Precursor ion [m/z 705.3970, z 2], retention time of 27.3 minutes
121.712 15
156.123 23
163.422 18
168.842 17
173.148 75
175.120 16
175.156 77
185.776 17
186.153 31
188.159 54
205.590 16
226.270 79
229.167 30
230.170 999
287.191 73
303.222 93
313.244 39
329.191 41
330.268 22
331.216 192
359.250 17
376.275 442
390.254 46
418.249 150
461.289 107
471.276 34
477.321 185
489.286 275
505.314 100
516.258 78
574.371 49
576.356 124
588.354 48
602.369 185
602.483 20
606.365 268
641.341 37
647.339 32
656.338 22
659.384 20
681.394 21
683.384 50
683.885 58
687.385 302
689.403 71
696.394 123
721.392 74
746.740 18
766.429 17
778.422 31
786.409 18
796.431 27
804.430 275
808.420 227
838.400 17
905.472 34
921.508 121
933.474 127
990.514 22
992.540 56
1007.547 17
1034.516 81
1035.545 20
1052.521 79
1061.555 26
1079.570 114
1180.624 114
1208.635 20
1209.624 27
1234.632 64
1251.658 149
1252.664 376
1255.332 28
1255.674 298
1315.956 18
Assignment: (tmt)-TSALSDETK(tmt)
Estimated confidence: secure, 99%
Cleavages seen: 8 of 8 | Protein: DNA-dependent protein kinase catalytic subunit (PRKDC, P78527) | Location: 802-810 | Taxon: Homo sapiens | Order taken from the database: none
Peak labels: whole tag 230.17, y1 376.28, b3 489.29, b6 804.43, y3 606.37, y5 808.42, b1 331.22, y2 477.32, b4 602.37, b2 418.25, b7 933.47, precursor-H2O++ 696.39, y6 921.51, y8 1079.57, a3 461.29, a1 303.22, b8 1034.52, y4 721.39, b5 689.40, y7 992.54, a4 574.37, y3-H2O 588.35, a2 390.25, a7 905.47, b3-H2O 471.28, y8-H2O 1061.56, b6-H2O 786.41, y1-NH3 359.25

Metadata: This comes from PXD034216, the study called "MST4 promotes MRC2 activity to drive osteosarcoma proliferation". organism=Homo sapiens. Conditions of this sample: strain: SaOS-2; material: osteosarcoma cells; tmt mix: MST4 overexpression and empty vector control, three replicates each. Cleavage enzyme: trypsin. These are HCD spectra acquired on Orbitrap Fusion.